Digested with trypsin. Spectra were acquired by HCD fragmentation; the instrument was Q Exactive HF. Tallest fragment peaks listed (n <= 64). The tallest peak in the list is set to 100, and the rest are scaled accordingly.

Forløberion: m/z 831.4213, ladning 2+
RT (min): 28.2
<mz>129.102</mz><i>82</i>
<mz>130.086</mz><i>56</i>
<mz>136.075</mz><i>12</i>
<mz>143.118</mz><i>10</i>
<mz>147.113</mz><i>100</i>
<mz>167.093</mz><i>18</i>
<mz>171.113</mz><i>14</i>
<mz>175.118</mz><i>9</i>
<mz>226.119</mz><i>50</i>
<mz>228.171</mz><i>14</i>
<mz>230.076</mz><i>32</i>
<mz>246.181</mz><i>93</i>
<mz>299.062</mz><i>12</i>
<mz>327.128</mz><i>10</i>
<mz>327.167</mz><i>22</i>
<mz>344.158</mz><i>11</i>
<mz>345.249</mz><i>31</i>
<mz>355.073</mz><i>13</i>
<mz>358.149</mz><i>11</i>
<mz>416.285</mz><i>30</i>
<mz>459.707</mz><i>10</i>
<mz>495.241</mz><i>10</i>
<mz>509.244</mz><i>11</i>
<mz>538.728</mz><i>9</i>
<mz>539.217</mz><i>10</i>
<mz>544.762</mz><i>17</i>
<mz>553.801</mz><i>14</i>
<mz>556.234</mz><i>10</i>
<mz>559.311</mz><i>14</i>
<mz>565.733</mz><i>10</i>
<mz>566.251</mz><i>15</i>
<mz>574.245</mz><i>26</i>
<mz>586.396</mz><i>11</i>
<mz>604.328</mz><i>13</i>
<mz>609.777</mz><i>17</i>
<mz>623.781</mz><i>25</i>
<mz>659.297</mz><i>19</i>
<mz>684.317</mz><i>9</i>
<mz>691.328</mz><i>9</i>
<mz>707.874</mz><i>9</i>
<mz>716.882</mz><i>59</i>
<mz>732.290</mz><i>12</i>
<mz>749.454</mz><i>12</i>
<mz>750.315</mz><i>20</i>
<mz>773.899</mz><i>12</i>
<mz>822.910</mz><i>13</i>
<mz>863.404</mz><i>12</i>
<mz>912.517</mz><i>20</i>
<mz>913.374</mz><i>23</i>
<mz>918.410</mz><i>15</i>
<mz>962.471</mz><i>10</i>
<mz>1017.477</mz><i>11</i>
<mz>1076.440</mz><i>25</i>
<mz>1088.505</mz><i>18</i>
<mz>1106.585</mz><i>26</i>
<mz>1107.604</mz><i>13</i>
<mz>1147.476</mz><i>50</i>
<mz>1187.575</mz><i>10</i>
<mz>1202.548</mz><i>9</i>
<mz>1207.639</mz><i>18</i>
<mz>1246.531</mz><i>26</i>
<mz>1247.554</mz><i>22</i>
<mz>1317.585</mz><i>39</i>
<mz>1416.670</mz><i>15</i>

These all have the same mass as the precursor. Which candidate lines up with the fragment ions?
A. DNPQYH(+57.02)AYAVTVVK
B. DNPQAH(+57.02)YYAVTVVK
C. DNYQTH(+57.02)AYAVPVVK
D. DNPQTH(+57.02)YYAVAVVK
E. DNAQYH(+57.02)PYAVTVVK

D
Tally of matched b and y ions: 12 for A, 12 for B, 9 for C, 27 for D and 9 for E.

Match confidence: 90%
Assigned peaks: 129.102 [y1-H2O]; 130.086 [y1-NH3]; 136.075 [imm(Y)]; 143.118 [internal-AV-CO]; 147.113 [y1]; 171.113 [internal-AV]; 226.119 [internal-PQ]; 228.171 [y2-H2O]; 230.076 [b2]; 246.181 [y2]; 327.128 [b3]; 327.167 [internal-PQT]; 345.249 [y3]; 358.149 [internal-H(+57.02)Y]; 416.285 [y4]; 538.728 [b8²⁺]; 539.217 [b5-NH3]; 553.801 [y9²⁺]; 556.234 [b5]; 565.733 [b9-NH3²⁺]; 574.245 [b9²⁺]; 586.396 [y6]; 604.328 [y10²⁺]; 623.781 [b10²⁺]; 659.297 [b11²⁺]; 707.874 [y12-H2O²⁺]; 716.882 [y12²⁺]; 749.454 [y7]; 750.315 [b6]; 773.899 [y13²⁺]; 822.910 [p-NH3²⁺]; 912.517 [y8]; 913.374 [b7]; 1076.440 [b8]; 1106.585 [y9]; 1147.476 [b9]; 1207.639 [y10]; 1246.531 [b10]; 1317.585 [b11]; 1416.670 [b12]